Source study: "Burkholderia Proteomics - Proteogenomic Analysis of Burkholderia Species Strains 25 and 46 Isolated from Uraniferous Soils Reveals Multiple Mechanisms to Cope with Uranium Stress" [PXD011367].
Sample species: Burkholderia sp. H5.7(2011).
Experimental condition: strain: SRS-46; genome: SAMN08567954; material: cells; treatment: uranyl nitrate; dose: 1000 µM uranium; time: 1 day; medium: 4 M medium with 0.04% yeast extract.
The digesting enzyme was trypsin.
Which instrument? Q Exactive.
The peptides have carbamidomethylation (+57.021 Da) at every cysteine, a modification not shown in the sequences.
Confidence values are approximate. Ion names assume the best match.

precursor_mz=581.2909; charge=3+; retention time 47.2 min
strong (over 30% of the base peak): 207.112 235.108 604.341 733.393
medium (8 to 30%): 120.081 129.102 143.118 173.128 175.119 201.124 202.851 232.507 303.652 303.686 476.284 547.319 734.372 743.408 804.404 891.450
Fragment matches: 175.12 = y1+ +R | 476.28 = y4+ +SLT | 547.32 = y5+ +A | 604.34 = y6+ +G | 891.45 = y9+ +SAE | 235.11 = b2+ +SF | 207.11 = a2+ | 173.13 = internal-LS-CO | 201.12 = internal-LS | 120.08 = imm F
Interpretation: SFLSDVTTSAEGASLTR - fairly confident, 90%
Formula: C73H120N20O29
Theoretical neutral mass: 1740.8530 Da
Matched intensity: 65%
Bonds covered: 6 of 16
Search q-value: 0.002
Observed mass: 1740.851 Da
Stretches of unproven order: S1-F2, L3-T8, S9-E11, S14-T16